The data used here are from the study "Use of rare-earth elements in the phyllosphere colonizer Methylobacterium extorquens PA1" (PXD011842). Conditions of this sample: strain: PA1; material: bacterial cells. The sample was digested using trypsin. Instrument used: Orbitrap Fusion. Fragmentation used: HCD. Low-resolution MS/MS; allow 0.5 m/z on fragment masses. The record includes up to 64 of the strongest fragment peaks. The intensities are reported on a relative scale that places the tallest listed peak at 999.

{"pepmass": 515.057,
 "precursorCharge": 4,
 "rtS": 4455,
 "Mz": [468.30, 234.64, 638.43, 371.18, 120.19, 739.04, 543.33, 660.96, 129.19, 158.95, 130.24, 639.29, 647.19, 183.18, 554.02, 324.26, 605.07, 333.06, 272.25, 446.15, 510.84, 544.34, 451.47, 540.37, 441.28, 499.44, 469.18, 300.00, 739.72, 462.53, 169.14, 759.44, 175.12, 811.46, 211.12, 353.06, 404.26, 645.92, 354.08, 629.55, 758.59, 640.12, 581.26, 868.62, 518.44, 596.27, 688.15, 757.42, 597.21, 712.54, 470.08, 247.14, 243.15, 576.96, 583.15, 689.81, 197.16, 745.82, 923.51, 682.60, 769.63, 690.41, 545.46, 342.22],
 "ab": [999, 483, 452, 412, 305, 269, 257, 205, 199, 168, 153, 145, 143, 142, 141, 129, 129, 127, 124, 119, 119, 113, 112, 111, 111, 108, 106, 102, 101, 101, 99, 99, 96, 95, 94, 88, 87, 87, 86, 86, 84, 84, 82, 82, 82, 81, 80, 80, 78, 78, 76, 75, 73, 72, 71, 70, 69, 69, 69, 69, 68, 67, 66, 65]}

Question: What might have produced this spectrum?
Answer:
1. VFAEHKVPLIWVGLPPVR: 0.99

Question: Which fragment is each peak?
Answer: 120.19 Imm-F | 158.95 Imm-W | 175.12 y1+ | 234.64 y4++ | 247.14 b2+ | 371.18 y3+ | 462.53 y8++ | 468.30 y4+ | 469.18 y4+ iso1 | 581.26 y5+ | 638.43 y6+ | 639.29 y6+ iso1 | 660.96 b11++ | 712.54 b6+ | 739.04 b13++ | 811.46 b7+ | 923.51 y8+

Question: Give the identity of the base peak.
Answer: m/z 468.30 corresponds to y4+, i.e. the last 4 residues (PPVR), charge 1+.

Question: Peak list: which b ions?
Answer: b2, b6, b7, b11 and b13.

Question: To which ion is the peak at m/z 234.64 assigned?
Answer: It is y4++ at m/z 234.64: the last 4 residues (PPVR), charge 2+.